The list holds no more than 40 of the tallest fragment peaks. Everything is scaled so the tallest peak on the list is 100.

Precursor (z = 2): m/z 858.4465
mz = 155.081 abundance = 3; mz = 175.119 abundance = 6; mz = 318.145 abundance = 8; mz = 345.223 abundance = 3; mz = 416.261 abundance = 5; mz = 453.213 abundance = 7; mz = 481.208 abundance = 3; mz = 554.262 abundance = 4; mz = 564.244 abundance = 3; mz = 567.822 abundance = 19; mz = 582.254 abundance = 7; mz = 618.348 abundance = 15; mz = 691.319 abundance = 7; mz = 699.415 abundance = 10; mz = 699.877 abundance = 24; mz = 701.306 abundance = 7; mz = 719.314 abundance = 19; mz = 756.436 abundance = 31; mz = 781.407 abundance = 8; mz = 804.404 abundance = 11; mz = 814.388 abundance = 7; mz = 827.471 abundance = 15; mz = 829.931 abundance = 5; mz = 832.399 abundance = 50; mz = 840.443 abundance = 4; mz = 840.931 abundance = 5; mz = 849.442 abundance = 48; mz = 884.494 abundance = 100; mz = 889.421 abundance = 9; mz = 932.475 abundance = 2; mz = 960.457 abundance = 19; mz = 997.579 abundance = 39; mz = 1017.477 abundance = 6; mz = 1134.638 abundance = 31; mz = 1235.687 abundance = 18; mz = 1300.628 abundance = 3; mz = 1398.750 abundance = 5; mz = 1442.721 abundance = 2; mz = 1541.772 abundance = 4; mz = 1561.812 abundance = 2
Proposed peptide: GPYYTHLGAGPSVAAVR
Confidence in the match: 99%
Modifications: none
Formula: C78H118N22O22
Monoisotopic mass: 1714.8791 Da
Explained intensity: 98%
Bonds covered: 13 of 16
Measured neutral mass: 1714.878 Da
Order not fixed by the main ion series: P11-V13, A15-V16
Explained peaks: 175.12 is y1 +R; 345.22 is y3 +AV; 416.26 is y4 +A; 699.42 is y7 +PSV; 756.44 is y8 +G; 827.47 is y9 +A; 884.49 is y10 +G; 997.58 is y11 +L; 1134.64 is y12 +H; 567.82 is y12^2; 1235.69 is y13 +T; 618.35 is y13^2; 1398.75 is y14 +Y; 699.88 is y14^2; 1561.81 is y15 +Y; 781.41 is y15^2; 829.93 is y16^2 +P; 155.08 is b2 +GP; 318.15 is b3 +Y; 481.21 is b4 +Y; 582.25 is b5 +T; 719.31 is b6 +H; 832.40 is b7 +L; 889.42 is b8 +G; 960.46 is b9 +A; 1017.48 is b10 +G; 1300.63 is b13 +PSV; 1541.77 is b16 +AAV; 564.24 is b5-H2O; 701.31 is b6-H2O; 814.39 is b7-H2O; 453.21 is a4; 554.26 is a5; 691.32 is a6; 804.40 is a7; 849.44 is prec-H2O^2

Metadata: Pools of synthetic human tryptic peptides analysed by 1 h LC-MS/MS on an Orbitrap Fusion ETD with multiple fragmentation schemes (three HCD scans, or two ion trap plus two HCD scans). Sample conditions: run type: standard. Fragmented using HCD. Material: synthetic peptides.